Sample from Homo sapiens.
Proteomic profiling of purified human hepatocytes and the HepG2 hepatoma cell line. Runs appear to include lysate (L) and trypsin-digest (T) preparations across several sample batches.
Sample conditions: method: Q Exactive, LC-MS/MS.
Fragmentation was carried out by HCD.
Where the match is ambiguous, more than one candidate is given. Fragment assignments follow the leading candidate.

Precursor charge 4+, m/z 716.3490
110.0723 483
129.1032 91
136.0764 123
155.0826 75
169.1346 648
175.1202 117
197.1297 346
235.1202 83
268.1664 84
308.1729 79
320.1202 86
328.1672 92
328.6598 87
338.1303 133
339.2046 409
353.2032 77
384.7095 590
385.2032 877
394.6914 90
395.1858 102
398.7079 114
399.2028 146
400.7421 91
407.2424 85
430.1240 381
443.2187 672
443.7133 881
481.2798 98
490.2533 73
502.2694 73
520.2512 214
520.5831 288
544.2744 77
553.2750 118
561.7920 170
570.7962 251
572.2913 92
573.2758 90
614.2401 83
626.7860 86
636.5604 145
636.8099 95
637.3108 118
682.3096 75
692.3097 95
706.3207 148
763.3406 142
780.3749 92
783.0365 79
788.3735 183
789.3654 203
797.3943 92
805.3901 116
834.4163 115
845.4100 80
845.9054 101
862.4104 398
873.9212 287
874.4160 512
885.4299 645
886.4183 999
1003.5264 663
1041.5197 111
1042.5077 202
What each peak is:
y1 +R: 175.12
y7: 788.37
y7^2+: 394.69
y8 +P: 885.43
y8^2+: 443.22
y10 +GV: 1041.52
y16^2+: 845.41
y17^2+ +G: 873.92
imm H: 110.07
y16^2+ isotope: 845.91
y17^2+ isotope: 874.42
Matches:
1. SGKPVAATMC[Carbamidomethyl]IGPEGDLHGVPPGEC[Carbamidomethyl]AVR	0.60
Measured neutral mass: 2861.367 Da